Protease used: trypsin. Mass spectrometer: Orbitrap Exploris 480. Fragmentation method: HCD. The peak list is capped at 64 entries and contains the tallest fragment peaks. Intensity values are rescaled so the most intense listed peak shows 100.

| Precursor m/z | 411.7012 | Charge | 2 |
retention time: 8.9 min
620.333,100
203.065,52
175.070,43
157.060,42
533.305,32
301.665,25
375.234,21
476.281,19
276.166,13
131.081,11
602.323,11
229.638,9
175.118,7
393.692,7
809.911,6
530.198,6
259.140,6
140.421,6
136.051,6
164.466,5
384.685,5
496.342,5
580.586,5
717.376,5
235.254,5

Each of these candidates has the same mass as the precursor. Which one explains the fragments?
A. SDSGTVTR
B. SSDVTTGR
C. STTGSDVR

Final answer: A, SDSGTVTR. Count the b and y ions that match: 7 for A, 3 for B and 1 for C.

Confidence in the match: secure
Annotation:
175.070,a2
175.118,y1
203.065,b2
229.638,y4-18^2
259.140,y2-17
276.166,y2
301.665,y6-18^2
375.234,y3
476.281,y4
533.305,y5
602.323,y6-18
620.333,y6